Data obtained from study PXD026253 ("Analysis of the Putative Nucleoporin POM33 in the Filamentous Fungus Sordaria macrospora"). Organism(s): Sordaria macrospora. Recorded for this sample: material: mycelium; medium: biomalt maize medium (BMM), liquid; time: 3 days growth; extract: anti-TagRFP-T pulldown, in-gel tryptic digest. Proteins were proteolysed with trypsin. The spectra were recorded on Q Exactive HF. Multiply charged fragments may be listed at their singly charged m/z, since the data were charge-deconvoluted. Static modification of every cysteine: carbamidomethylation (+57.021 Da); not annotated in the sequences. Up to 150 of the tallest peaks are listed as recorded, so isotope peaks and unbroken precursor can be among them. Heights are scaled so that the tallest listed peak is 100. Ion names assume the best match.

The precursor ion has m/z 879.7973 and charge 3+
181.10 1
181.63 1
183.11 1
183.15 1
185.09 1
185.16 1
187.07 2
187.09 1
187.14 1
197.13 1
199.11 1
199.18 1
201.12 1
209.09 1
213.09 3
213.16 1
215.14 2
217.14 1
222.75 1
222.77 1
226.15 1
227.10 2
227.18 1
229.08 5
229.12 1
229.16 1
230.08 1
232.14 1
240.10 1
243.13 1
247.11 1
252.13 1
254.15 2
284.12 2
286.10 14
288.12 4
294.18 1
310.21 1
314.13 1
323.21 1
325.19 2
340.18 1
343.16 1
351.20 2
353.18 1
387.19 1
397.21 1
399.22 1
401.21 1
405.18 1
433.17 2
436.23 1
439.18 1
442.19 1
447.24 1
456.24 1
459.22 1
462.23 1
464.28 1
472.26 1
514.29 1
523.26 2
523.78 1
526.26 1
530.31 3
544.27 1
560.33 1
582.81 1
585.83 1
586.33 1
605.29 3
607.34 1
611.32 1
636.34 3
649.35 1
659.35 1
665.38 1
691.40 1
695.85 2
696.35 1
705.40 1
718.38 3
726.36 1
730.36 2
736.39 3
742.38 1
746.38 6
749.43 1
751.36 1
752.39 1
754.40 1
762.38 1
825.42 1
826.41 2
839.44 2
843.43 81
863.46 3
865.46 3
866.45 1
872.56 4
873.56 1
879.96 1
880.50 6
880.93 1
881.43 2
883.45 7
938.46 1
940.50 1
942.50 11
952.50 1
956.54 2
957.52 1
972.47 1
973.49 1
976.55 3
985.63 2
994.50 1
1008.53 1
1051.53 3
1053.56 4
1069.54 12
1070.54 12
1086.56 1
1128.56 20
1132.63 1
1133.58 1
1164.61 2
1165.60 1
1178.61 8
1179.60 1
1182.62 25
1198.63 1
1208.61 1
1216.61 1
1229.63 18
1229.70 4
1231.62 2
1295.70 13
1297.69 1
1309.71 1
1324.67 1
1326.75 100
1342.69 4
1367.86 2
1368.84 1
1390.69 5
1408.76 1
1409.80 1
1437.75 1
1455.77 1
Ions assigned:
530.31  y4
659.35  y5 +E
746.38  y6 +S
843.43  y7 +P
942.50  y8 +V
1128.56  y10 +GE
1229.63  y11 +T
1342.69  y12 +L
1455.77  y13 +L
227.10  b2 +EP
340.18  b3 +L
736.39  b7
883.45  b8 +F
1069.54  b9 +W
1182.62  b10 +L
1295.70  b11 +L
825.42  y7-H2O
826.41  y7-NH3
1324.67  y12-H2O
1437.75  y13-H2O
209.09  b2-H2O
605.29  b6-H2O
718.38  b7-H2O
865.46  b8-H2O
1051.53  b9-H2O
1164.61  b10-H2O
199.11  a2
185.09  internal PS
187.07  internal EG
187.14  internal LT-CO
197.13  internal VP
199.18  internal LL-CO
201.12  internal EV-CO
215.14  internal LT
227.18  internal LL
229.12  internal EV
284.12  internal PEG
288.12  internal TGE
314.13  internal PSE
387.19  internal TGEV
397.21  internal LPEG
401.21  internal LTGE
442.19  internal PSEQ
447.24  internal LFW
544.27  internal PEGLF
560.33  internal LFWL
607.34  internal PLPEGL
1070.54  b9 iso1
Shortlist: {"EPLPEGLFWLLLTGEVPSEQQVR": 0.90}
Modified residues: none
Share of listed intensity explained: 53%
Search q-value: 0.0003
Taxon: Sordaria macrospora
Observed mass: 2636.370 Da